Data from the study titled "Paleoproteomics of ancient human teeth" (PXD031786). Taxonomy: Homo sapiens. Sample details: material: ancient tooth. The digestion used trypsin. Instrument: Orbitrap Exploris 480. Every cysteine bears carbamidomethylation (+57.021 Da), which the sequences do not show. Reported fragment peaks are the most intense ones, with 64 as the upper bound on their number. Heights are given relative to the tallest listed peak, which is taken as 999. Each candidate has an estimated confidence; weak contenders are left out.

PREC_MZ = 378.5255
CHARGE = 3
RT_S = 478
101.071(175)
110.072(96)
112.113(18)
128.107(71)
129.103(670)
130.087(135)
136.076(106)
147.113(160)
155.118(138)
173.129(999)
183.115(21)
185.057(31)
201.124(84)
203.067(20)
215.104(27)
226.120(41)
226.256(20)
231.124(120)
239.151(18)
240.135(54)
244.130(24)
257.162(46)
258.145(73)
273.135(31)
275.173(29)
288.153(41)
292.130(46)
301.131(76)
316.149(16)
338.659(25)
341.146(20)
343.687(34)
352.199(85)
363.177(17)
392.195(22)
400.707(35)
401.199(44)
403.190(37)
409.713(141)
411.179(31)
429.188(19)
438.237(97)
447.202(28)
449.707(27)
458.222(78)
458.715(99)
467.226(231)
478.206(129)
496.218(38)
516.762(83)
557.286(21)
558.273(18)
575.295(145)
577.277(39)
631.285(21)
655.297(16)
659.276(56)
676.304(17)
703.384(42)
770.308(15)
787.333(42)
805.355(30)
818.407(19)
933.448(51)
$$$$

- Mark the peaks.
  147.113 -> y1, 275.173 -> y2, 438.237 -> y3, 575.295 -> y4, 288.153 -> y4(2+), 703.384 -> y5, 352.199 -> y5(2+), 818.407 -> y6, 409.713 -> y6(2+), 933.448 -> y7, 467.226 -> y7(2+), 516.762 -> y8(2+), 201.124 -> b2, 316.149 -> b3, 129.103 -> y1-18, 130.087 -> y1-17, 257.162 -> y2-18, 258.145 -> y2-17, 557.286 -> y4-18, 558.273 -> y4-17, 343.687 -> y5-17(2+), 400.707 -> y6-18(2+), 401.199 -> y6-17(2+), 458.222 -> y7-18(2+), 458.715 -> y7-17(2+), 183.115 -> b2-18, 173.129 -> a2, 215.104 -> int(VD), 244.130 -> int(DK), 273.135 -> int(HY-28), 292.130 -> int(YQ), 301.131 -> int(HY), 429.188 -> int(HYQ), 496.218 -> int(DDKH), 101.071 -> imm Q, 110.072 -> imm H, 136.076 -> imm Y

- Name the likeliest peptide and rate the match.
  TVDDKHYQK
Estimated confidence: 0.99
Competing matches: -

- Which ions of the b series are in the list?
  b2 and b3.

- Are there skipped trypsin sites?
  1 missed, following K5.

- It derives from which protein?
  Alpha-S2-casein (CSN1S2, P02663, Bos taurus), residues 87 to 95.